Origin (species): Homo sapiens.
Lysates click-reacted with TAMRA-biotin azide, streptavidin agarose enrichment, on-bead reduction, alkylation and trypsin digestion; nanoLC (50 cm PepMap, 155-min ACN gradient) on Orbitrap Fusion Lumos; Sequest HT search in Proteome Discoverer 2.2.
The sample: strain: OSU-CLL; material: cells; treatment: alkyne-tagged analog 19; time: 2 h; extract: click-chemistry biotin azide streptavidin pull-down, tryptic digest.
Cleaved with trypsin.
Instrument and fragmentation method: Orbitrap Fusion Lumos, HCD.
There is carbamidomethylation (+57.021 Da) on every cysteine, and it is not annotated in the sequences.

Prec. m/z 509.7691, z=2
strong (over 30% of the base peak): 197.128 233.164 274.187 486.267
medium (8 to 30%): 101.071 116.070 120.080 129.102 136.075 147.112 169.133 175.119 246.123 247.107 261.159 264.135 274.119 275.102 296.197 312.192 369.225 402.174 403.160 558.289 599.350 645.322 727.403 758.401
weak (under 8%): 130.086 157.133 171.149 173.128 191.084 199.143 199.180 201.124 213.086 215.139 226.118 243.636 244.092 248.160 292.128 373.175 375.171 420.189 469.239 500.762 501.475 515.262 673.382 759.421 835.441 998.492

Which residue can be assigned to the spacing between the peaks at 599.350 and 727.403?
Here the gap is 128.053, a match for glutamine (Q) with its residue mass of 128.059.

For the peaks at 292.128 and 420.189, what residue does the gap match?
Delta = 128.061; match: glutamine (Q) (residue mass 128.059).

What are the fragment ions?
274.187  y2
486.267  y4
175.119  y1
101.071  a1
403.160  b3-NH3
402.174  b3-H2O
599.350  y5
136.075  imm(Y)
727.403  y6
274.119  b2-H2O
264.135  a2
275.102  b2-NH3
500.762  prec-H2O^2
469.239  y4-NH3
292.128  b2
515.262  b4-H2O
420.189  b3
243.636  y4^2
213.086  internal-PD

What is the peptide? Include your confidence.
QYQIPDVR
Est. probability: 99%

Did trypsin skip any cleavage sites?
It has none.